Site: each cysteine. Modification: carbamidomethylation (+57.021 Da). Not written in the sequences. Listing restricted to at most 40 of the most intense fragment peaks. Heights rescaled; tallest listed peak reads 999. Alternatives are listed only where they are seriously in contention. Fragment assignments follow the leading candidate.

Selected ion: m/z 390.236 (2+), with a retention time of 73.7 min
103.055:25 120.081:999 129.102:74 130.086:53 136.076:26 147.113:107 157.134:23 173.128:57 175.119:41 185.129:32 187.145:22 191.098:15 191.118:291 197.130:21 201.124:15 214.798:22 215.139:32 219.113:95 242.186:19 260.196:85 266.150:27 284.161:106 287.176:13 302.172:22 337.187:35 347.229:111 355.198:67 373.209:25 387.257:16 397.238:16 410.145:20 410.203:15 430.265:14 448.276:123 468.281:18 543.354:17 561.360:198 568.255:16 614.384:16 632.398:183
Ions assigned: y1 +K (147.11); y2 +I (260.20); y3 +S (347.23); y4 +T (448.28); y5 +L (561.36); y6 +A (632.40); b2 +FA (219.11); y1-18 (129.10); y1-17 (130.09); y2-18 (242.19); y4-18 (430.27); y5-18 (543.35); y6-18 (614.38); a2 (191.12); AL-28 internal (157.13); SI-28 internal (173.13); AL internal (185.13); LT-28 internal (187.15); LT-18 internal (197.13); SI internal (201.12); LT internal (215.14); LTS-18 internal (284.16); LTS internal (302.17); ALTS internal (373.21); immonium F (120.08)
Proposed sequence: FALTSIK, 0.99
Mods: none; Molecular formula: C37H62N8O10; Monoisotopic mass: 778.4589 Da; Bond coverage: 6 of 6; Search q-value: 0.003; Protein match: Small ribosomal subunit protein uS13 (DPMN_152535, A0A9D4FJ26); Specificity: one end was not made by the enzyme; Order taken from the database: none

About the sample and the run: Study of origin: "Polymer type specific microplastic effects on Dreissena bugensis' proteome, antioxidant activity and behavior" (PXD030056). Sample source (organism): Dreissena rostriformis bugensis. The sample: material: digestive gland. The protein sample was treated with trypsin for digestion. Run on Q Exactive HF-X.